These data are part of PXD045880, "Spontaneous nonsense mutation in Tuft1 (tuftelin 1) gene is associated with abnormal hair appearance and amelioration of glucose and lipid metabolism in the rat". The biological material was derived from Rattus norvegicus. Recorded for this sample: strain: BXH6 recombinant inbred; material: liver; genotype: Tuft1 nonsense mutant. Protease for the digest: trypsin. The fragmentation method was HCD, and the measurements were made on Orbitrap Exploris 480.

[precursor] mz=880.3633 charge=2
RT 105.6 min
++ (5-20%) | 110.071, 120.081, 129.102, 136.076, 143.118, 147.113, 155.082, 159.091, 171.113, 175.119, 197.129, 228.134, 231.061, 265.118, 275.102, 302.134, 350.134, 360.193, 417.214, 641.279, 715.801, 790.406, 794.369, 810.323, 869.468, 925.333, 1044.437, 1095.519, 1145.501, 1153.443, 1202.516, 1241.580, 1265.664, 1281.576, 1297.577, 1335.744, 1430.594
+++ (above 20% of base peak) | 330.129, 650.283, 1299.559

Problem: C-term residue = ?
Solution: K, that is, lysine.

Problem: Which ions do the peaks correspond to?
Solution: 129.102 [y1-H2O], 136.076 [imm Y], 147.113 [y1], 155.082 [int PG], 231.061 [b2], 265.118 [int TY], 302.134 [a3], 330.129 [b3], 641.279 [y11-H2O²⁺], 650.283 [y11²⁺], 715.801 [y12²⁺], 1044.437 [y8], 1202.516 [y10], 1299.559 [y11], 1430.594 [y12]

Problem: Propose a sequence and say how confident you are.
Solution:
  DDVMPGTYC(mmts)EIDLDK | 99%

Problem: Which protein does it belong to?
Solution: Transmembrane 9 superfamily member (Tm9sf3, D3ZUD8), residues 120 to 134; it is shared, with other genes numbering 1.

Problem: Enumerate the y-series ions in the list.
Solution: y1, y8, y10, y11 and y12.